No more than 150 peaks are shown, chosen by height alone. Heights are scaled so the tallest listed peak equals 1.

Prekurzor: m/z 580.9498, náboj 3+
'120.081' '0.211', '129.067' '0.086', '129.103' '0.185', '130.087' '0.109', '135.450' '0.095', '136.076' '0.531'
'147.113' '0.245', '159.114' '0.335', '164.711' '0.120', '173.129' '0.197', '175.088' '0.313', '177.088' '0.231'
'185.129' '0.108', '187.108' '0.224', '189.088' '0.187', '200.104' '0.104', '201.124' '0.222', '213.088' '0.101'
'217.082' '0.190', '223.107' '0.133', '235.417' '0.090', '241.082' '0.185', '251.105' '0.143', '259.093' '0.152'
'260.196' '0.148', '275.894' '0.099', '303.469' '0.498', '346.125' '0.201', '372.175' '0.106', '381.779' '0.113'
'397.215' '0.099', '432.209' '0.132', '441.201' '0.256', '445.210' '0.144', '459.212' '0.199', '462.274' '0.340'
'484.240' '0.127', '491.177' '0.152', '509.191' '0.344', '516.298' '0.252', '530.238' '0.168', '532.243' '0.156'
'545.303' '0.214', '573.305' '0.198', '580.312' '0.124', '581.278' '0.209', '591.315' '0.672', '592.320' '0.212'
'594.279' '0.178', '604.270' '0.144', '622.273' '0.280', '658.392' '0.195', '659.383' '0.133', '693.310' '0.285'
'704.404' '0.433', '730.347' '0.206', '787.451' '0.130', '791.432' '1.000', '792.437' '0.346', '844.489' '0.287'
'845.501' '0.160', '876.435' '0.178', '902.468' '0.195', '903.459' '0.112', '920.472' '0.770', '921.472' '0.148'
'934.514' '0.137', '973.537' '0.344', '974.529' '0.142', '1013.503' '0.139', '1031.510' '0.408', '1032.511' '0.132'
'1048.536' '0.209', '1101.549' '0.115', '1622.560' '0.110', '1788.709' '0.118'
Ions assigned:
| m/z | ion |
|---|---|
| 791.432 | y6 |
| 920.472 | y7 |
| 591.315 | y4 |
| 136.076 | immonium Y |
| 704.404 | y5 |
| 1031.510 | y8-NH3 |
| 792.437 | y6+i |
| 509.191 | b4 |
| 462.274 | y3 |
| 693.310 | b6 |
| 622.273 | b5 |
| 147.113 | y1 |
| 201.124 | internal-SL |
| 592.320 | y4+i |
| 1048.536 | y8 |
| 346.125 | internal-SEE |
| 459.212 | internal-SEEL |
| 573.305 | y4-H2O |
| 173.129 | internal-SL-CO |
| 902.468 | y7-H2O |
| 217.082 | internal-SE |
| 189.088 | internal-SE-CO |
| 241.082 | internal-EE-H2O |
| 129.103 | y1-H2O |
| 594.279 | a5 |
| 532.243 | internal-SLEW[Oxidation] |
| 491.177 | b4-H2O |
| 259.093 | internal-EE |
| 260.196 | y2 |
| 921.472 | y7+i |
| 604.270 | b5-H2O |
| 445.210 | internal-LEW[Oxidation] |
| 251.105 | b2 |
| 223.107 | a2 |
| 1032.511 | y8-NH3+i |
| 1101.549 | y9-H2O |
| 903.459 | y7-NH3 |
| 130.087 | y1-NH3 |
| 185.129 | internal-LA |
| 372.175 | internal-EEL |
| 200.104 | internal-AQ |
Best match: YSEELAQESLEW[Oxidation]IK
Confidence: good
Modified residues: oxidation on W12; Formula: C78H117N17O28; Calculated mass: 1739.8254 Da; Precursor error: +1.2 ppm; Intensity explained: 62%; Bonds covered: 11 of 13; Protein match: Transgelin (Chd64, Q9VZI1); Neutral mass: 1739.828 Da

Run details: Taxon: Drosophila melanogaster. Sample conditions: material: cultured cells; medium: Schneider's Drosophila medium; time: 48 h. enzyme=trypsin. Run on Q Exactive HF, fragmented with HCD.